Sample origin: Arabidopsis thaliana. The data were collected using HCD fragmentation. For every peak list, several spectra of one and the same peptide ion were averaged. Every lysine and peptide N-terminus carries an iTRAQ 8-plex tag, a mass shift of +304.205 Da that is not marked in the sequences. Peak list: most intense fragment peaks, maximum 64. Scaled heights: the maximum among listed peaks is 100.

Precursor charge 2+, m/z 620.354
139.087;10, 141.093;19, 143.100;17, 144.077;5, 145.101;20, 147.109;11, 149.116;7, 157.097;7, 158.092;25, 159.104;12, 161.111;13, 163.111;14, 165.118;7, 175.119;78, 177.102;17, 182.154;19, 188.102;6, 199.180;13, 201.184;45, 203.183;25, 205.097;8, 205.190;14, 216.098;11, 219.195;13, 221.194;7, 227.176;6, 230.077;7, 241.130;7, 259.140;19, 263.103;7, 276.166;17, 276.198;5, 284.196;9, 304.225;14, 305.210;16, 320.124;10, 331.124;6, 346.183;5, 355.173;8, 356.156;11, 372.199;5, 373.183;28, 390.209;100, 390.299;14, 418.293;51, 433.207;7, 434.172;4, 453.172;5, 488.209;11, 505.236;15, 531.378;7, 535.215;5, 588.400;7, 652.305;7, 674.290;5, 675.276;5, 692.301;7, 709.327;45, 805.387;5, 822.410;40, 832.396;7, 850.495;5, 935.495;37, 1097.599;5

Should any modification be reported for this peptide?
No.

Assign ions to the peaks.
175.119 -> y1 +R, 276.166 -> y2 +T, 390.209 -> y3 +N, 505.236 -> y4 +D, 652.305 -> y5 +F, 709.327 -> y6 +G, 822.410 -> y7 +I, 418.293 -> b1 +I, 531.378 -> b2 +I, 588.400 -> b3 +G, 850.495 -> b5 +FD, 158.092 -> y1-NH3, 259.140 -> y2-NH3, 372.199 -> y3-H2O, 373.183 -> y3-NH3, 488.209 -> y4-NH3, 692.301 -> y6-NH3, 805.387 -> y7-NH3, 390.299 -> a1, 177.102 -> internal-GF-CO, 188.102 -> internal-NT-CO, 205.097 -> internal-GF, 216.098 -> internal-NT, 230.077 -> internal-DN, 263.103 -> internal-FD, 320.124 -> internal-GFD, 331.124 -> internal-DNT, 433.207 -> internal-IGFD, 434.172 -> internal-GFDN, 305.210 -> cleaved tag

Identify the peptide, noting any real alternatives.
1) IIGFDNTR, 0.99

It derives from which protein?
Ribulose bisphosphate carboxylase small subunit 2B, chloroplastic (RBCS-2B, P10797), residues 156 to 163; the same sequence is also encoded elsewhere (other genes: 3).

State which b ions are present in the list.
b1, b2, b3 and b5.